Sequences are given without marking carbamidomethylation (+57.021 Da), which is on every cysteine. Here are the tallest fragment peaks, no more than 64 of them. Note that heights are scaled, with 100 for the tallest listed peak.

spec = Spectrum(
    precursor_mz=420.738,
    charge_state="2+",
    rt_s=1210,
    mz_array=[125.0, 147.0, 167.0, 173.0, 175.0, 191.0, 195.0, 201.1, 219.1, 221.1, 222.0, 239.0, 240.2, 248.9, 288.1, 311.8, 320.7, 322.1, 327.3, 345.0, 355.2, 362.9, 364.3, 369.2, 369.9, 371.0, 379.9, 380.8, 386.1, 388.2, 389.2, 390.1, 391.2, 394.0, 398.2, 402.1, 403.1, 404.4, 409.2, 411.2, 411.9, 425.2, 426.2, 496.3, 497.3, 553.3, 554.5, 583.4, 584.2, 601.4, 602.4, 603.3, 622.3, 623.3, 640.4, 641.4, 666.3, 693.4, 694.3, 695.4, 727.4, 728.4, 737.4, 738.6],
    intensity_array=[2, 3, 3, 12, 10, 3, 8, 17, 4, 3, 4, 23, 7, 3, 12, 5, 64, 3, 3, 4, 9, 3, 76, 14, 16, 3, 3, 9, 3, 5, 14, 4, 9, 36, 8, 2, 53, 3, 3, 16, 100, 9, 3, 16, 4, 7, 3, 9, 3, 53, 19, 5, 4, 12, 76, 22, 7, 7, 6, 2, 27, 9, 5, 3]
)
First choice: LSGSAHLR
Assignment confidence: 0.99
PTMs: none | Chemical formula: C35H61N13O11 | Monoisotopic mass: 839.4613 Da | Intensity explained: 58% | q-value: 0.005 | Organism: Thermaerobacillus caldiproteolyticus | Neutral mass: 839.461 Da | Order taken from the database: none
Explained peaks:
173.0 a2
175.0 y1
201.1 b2
288.1 y2
320.7 y6²⁺
364.3 y7²⁺
388.2 a5
398.2 b5-H2O
411.9 prec-H2O²⁺
425.2 y3
426.2 y3 iso1
496.3 y4
497.3 y4 iso1
553.3 b6
583.4 y5
584.2 y5 iso1
622.3 y6-H2O
623.3 y6-NH3
640.4 y6
641.4 y6 iso1
666.3 b7
727.4 y7
728.4 y7 iso1

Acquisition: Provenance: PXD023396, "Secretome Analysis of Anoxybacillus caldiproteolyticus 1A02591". The sample derives from Thermaerobacillus caldiproteolyticus. Recorded for this sample: strain: 1A02591; material: culture supernatant (secretome); medium: casein medium (0.3% casein, 0.2% yeast extract, artificial seawater, pH 7.5); time: 12 h growth at 55°C; extract: TCA/acetone precipitated proteins, trypsin digest; genome: JAEILW000000000. Enzymatic digestion was performed using trypsin. These are CID spectra acquired on LTQ Orbitrap Elite. Expect fragment mass errors of up to 0.5 m/z.